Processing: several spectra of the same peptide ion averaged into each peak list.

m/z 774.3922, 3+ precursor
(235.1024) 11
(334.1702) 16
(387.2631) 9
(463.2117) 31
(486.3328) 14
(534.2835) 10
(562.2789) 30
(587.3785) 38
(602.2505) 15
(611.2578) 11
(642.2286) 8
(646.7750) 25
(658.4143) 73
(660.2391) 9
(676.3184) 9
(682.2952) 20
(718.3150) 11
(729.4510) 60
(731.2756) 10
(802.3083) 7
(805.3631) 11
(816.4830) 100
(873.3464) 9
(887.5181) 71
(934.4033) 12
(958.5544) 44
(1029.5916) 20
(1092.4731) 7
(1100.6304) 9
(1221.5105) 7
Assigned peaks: {"y3 +VLR": 387.26, "y4 +V": 486.33, "y5 +T": 587.38, "y6 +A": 658.41, "y7 +A": 729.45, "y8 +S": 816.48, "y9 +A": 887.52, "y10 +A": 958.55, "y11 +A": 1029.59, "y12 +A": 1100.63, "b2 +SF": 235.10, "b3 +V": 334.17, "b4 +E": 463.21, "b5 +V": 562.28, "b6 +N": 676.32, "b7 +E": 805.36, "b8 +E": 934.40, "b10 +GT": 1092.47, "b11 +E": 1221.51, "a5": 534.28}
Candidates:
1) SFVEVNEEGTEAAAASAATVVLR (prob. 99%)
Monoisotopic mass: 2320.1547 Da

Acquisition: The sample comes from Zea mays. Fragmentation by CID.